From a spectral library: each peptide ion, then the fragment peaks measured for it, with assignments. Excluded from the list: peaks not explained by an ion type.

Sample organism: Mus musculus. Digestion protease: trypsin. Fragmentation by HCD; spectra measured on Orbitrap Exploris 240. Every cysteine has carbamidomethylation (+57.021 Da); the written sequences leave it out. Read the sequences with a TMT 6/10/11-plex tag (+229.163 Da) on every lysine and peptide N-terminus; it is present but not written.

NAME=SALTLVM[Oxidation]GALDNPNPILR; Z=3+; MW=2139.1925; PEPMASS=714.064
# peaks
x 1262.668; intensity 9; ion y12-CH4SO,
x 1179.631; intensity 26; ion y11,
x 1122.606; intensity 9; ion y10,
x 1051.572; intensity 23; ion y9,
x 938.488; intensity 34; ion y8,
x 921.466; intensity 7; ion y8-NH3,
x 823.464; intensity 56; ion y7,
x 814.509; intensity 37; ion b6,
x 786.516; intensity 7; ion a6,
x 709.423; intensity 65; ion y6,
x 697.434; intensity 27; ion b5-H2O,
x 602.361; intensity 100; ion b4,
x 584.351; intensity 43; ion b4-H2O,
x 501.315; intensity 30; ion b3,
x 498.332; intensity 28; ion y4,
x 481.305; intensity 16; ion y4-NH3,
x 473.323; intensity 7; ion a3,
x 388.234; intensity 15; ion b2,
x 309.151; intensity 7; ion internal PNP,
x 304.128; intensity 10; ion internal VM[Oxidation]G,
x 276.097; intensity 13; ion internal M[Oxidation]GA,
x 271.172; intensity 6; ion y2-NH3,
x 230.166; intensity 45; ion intact tag,
x 212.100; intensity 13; ion internal NP,
x 205.061; intensity 21; ion internal M[Oxidation]G,
x 175.116; intensity 33; ion y1
//
How sure: almost certain, 99%

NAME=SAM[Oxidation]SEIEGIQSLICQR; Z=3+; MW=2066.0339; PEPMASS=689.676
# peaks
x 1203.594; intensity 17; ion y10,
x 1074.554; intensity 22; ion y9,
x 1050.479; intensity 50; ion b8,
x 993.457; intensity 18; ion b7,
x 986.482; intensity 27; ion b8-CH4SO,
x 929.463; intensity 17; ion b7-CH4SO,
x 904.450; intensity 59; ion y7,
x 887.425; intensity 23; ion y7-NH3,
x 886.442; intensity 12; ion y7-H2O,
x 864.418; intensity 29; ion b6,
x 836.424; intensity 7; ion a6,
x 800.422; intensity 12; ion b6-CH4SO,
x 776.394; intensity 70; ion y6,
x 751.336; intensity 100; ion b5,
x 733.324; intensity 7; ion b5-H2O,
x 723.342; intensity 14; ion a5,
x 687.339; intensity 35; ion b5-CH4SO,
x 622.297; intensity 24; ion b4,
x 604.286; intensity 11; ion b4-H2O,
x 576.282; intensity 41; ion y4,
x 558.300; intensity 11; ion b4-CH4SO,
x 535.266; intensity 36; ion b3,
x 471.269; intensity 8; ion b3-CH4SO,
x 463.200; intensity 41; ion y3,
x 446.175; intensity 13; ion y3-NH3,
x 388.233; intensity 15; ion b2,
x 303.173; intensity 9; ion y2,
x 286.146; intensity 8; ion y2-NH3,
x 243.131; intensity 8; ion internal EI,
x 230.166; intensity 29; ion intact tag,
x 217.078; intensity 7; ion internal SE,
x 199.068; intensity 12; ion internal SE-H2O,
x 187.068; intensity 7; ion internal EG,
x 175.116; intensity 34; ion y1,
x 158.090; intensity 7; ion y1-NH3
//
How sure: almost certain, 99%

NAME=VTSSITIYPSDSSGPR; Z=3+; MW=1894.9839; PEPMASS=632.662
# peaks
x 1179.543; intensity 3; ion y11,
x 1078.498; intensity 6; ion y10,
x 965.416; intensity 26; ion y9,
x 947.404; intensity 3; ion y9-H2O,
x 931.551; intensity 7; ion b7,
x 913.540; intensity 9; ion b7-H2O,
x 903.556; intensity 3; ion a7,
x 818.468; intensity 55; ion b6,
x 802.355; intensity 100; ion y8,
x 800.458; intensity 61; ion b6-H2O,
x 790.475; intensity 5; ion a6,
x 785.330; intensity 6; ion y8-NH3,
x 784.345; intensity 8; ion y8-H2O,
x 717.423; intensity 38; ion b5,
x 705.304; intensity 33; ion y7,
x 699.412; intensity 8; ion b5-H2O,
x 689.428; intensity 10; ion a5,
x 687.294; intensity 3; ion y7-H2O,
x 618.275; intensity 11; ion y6,
x 604.341; intensity 66; ion b4,
x 586.331; intensity 15; ion b4-H2O,
x 576.345; intensity 7; ion a4,
x 517.311; intensity 13; ion b3,
x 503.249; intensity 35; ion y5,
x 499.300; intensity 4; ion b3-H2O,
x 485.241; intensity 3; ion y5-H2O,
x 430.280; intensity 6; ion b2,
x 416.219; intensity 3; ion y4,
x 401.682; intensity 9; ion y8++,
x 329.233; intensity 10; ion b1,
x 329.189; intensity 2; ion y3,
x 312.162; intensity 7; ion y3-NH3,
x 301.239; intensity 3; ion a1,
x 300.115; intensity 4; ion internal PSD,
x 272.168; intensity 3; ion y2,
x 255.141; intensity 9; ion y2-NH3,
x 230.166; intensity 11; ion intact tag,
x 215.136; intensity 3; ion internal IT,
x 197.125; intensity 3; ion internal IT-H2O,
x 187.141; intensity 6; ion internal IT-CO,
x 185.089; intensity 3; ion internal PS,
x 175.116; intensity 6; ion y1,
x 157.095; intensity 6; ion internal PS-CO,
x 136.074; intensity 55; ion immonium Y
//
How sure: almost certain, 99%

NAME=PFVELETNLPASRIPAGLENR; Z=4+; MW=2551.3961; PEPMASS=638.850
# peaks
x 1263.658; intensity 5; ion y12-NH3,
x 1166.607; intensity 4; ion y11-NH3,
x 1159.600; intensity 7; ion b8,
x 1141.589; intensity 3; ion b8-H2O,
x 1095.573; intensity 5; ion y10-NH3,
x 1045.559; intensity 6; ion b7,
x 1027.548; intensity 7; ion b7-H2O,
x 944.513; intensity 20; ion b6,
x 916.518; intensity 3; ion a6,
x 869.468; intensity 9; ion y8,
x 860.941; intensity 3; ion y16-NH3++,
x 815.472; intensity 30; ion b5,
x 804.930; intensity 10; ion y15++,
x 796.919; intensity 3; ion y15-NH3++ M+1,
x 796.417; intensity 3; ion y15-NH3++,
x 787.478; intensity 4; ion a5,
x 756.386; intensity 34; ion y7,
x 754.407; intensity 10; ion y14++,
x 739.360; intensity 4; ion y7-NH3,
x 702.390; intensity 79; ion b4,
x 697.388; intensity 10; ion y13++,
x 674.396; intensity 8; ion a4,
x 659.336; intensity 4; ion y6,
x 640.846; intensity 100; ion y12++,
x 632.336; intensity 10; ion y12-NH3++,
x 631.842; intensity 4; ion y12-H2O++,
x 592.321; intensity 12; ion y11++,
x 588.300; intensity 5; ion y5,
x 573.351; intensity 30; ion b3,
x 556.803; intensity 5; ion y10++,
x 545.356; intensity 7; ion a3,
x 525.306; intensity 4; ion internal PASRI,
x 474.284; intensity 22; ion b2,
x 446.290; intensity 5; ion a2,
x 427.568; intensity 3; ion y12+++,
x 412.224; intensity 8; ion internal PASR,
x 289.157; intensity 17; ion y2,
x 272.131; intensity 5; ion y2-NH3,
x 243.130; intensity 4; ion internal EL,
x 230.166; intensity 7; ion intact tag,
x 216.094; intensity 10; ion internal TN,
x 215.135; intensity 3; ion internal EL-CO,
x 175.116; intensity 11; ion y1,
x 169.095; intensity 5; ion internal PA,
x 158.090; intensity 3; ion y1-NH3,
x 141.100; intensity 6; ion internal PA-CO,
x 112.085; intensity 4; ion immonium R-NH3
//
How sure: almost certain, 99%

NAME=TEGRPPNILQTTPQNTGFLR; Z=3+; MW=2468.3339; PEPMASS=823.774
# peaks
x 1797.935; intensity 21; ion y16 M+1,
x 1796.941; intensity 15; ion y16,
x 1375.706; intensity 25; ion y12,
x 1262.627; intensity 37; ion y11,
x 1246.608; intensity 12; ion y11-NH3 M+1,
x 1245.608; intensity 11; ion y11-NH3,
x 1134.571; intensity 61; ion y10,
x 1077.568; intensity 20; ion b8-NH3,
x 1070.051; intensity 11; ion y19++,
x 1033.526; intensity 28; ion y9,
x 1006.032; intensity 23; ion y18++ M+1,
x 1005.530; intensity 13; ion y18++,
x 964.489; intensity 30; ion b7-NH3,
x 932.478; intensity 100; ion y8,
x 915.453; intensity 12; ion y8-NH3,
x 881.972; intensity 22; ion b14++,
x 835.428; intensity 10; ion y7,
x 817.766; intensity 12; ion prec-H2O+++,
x 809.429; intensity 48; ion b13-NH3++,
x 769.417; intensity 51; ion b12++,
x 760.412; intensity 23; ion b12-H2O++,
x 718.895; intensity 31; ion b11++,
x 709.889; intensity 13; ion b11-H2O++,
x 707.371; intensity 17; ion y6,
x 673.372; intensity 11; ion b4,
x 668.372; intensity 46; ion b10++,
x 656.346; intensity 86; ion b4-NH3,
x 604.345; intensity 17; ion b9++,
x 593.331; intensity 13; ion y5,
x 547.802; intensity 20; ion b8++,
x 492.285; intensity 14; ion y4,
x 491.262; intensity 21; ion b7++,
x 482.748; intensity 12; ion b7-NH3++,
x 466.743; intensity 11; ion y8++,
x 460.256; intensity 17; ion b2,
x 377.202; intensity 29; ion b5-NH3++,
x 340.156; intensity 11; ion internal PQN,
x 309.151; intensity 18; ion internal PPN,
x 271.172; intensity 13; ion y2-NH3,
x 230.166; intensity 44; ion intact tag,
x 226.115; intensity 23; ion internal PQ,
x 216.094; intensity 10; ion internal NT,
x 212.099; intensity 11; ion internal PN,
x 175.116; intensity 63; ion y1,
x 120.079; intensity 26; ion immonium F
//
How sure: almost certain, 99%

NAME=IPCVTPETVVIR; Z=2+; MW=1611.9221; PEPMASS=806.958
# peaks
x 1270.660; intensity 24; ion y11,
x 1226.640; intensity 5; ion b9,
x 1173.612; intensity 3; ion y10,
x 1013.581; intensity 3; ion y9,
x 915.521; intensity 7; ion y8 M+1,
x 914.512; intensity 6; ion y8,
x 813.470; intensity 11; ion y7,
x 800.438; intensity 7; ion b5,
x 699.395; intensity 3; ion b4,
x 600.328; intensity 3; ion b3,
x 587.378; intensity 9; ion y5,
x 458.200; intensity 7; ion internal PCVT,
x 357.154; intensity 6; ion internal PCV,
x 343.249; intensity 30; ion b1,
x 328.145; intensity 5; ion internal TPE,
x 315.254; intensity 39; ion a1,
x 310.135; intensity 4; ion internal TPE-H2O,
x 230.166; intensity 100; ion intact tag,
x 175.116; intensity 15; ion y1,
x 158.090; intensity 4; ion y1-NH3,
x 133.041; intensity 4; ion immonium C(cam)
//
How sure: almost certain, 99%